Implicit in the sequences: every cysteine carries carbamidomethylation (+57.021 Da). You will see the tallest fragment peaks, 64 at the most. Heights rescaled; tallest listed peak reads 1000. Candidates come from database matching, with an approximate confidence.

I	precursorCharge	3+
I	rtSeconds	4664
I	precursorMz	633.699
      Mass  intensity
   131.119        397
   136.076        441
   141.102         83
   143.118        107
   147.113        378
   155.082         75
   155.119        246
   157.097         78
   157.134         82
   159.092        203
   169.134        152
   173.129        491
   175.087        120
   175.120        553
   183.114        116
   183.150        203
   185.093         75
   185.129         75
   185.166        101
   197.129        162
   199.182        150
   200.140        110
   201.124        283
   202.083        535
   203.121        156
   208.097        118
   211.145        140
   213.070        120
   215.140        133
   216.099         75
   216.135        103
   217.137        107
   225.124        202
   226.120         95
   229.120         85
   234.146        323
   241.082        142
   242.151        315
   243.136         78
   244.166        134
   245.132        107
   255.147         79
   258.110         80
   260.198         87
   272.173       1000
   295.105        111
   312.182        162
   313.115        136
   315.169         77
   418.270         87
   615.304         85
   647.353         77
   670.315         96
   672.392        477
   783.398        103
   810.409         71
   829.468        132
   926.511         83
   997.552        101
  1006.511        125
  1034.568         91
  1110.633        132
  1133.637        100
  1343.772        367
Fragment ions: y1 at 147.113 | y2 at 234.146 | y4 at 418.270 | y9 at 1034.568 | y10 at 1133.637 | y12 at 1343.772 | y12^2 at 672.392 | y15^2 at 829.468 | b2 at 242.151 | y2-H2O at 216.135 | y4-NH3^2 at 201.124 | b2-NH3 at 225.124 | internal-SNL at 315.169
Proposed peptide: LQSNLPLVSRPFEALSK
Estimated probability: 90%
Chemical formula: C86H143N23O25 | Monoisotopic mass: 1898.0625 Da | Share of listed intensity explained: 26% | Backbone bonds with an ion: 7 of 16 | Source protein: siroheme decarboxylase (nirD/nirG, Q1PXI2) | Location: 14-30 | Order not fixed by the main ion series: L1-Q2, S3-L5, P6-L7, S9-E13, A14-L15

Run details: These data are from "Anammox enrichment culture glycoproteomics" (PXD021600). The study covers Candidatus Kuenenia stuttgartensis and Candidatus Brocadia sapporoensis. The study characterises the surface-layer protein glycosylation of anammox bacteria, mainly Ca. Kuenenia stuttgartiensis, using a new untargeted glycoproteomics approach that bins glycan masses from high-resolution shotgun proteomics data. Enrichment culture biomass and a gel-isolated putative surface-layer protein of Ca. Brocadia sapporoensis were analysed. Recorded for this sample: material: enrichment culture biomass. Protein digestion was performed with trypsin. For these measurements the instrument was Q Exactive and fragmentation was done by HCD.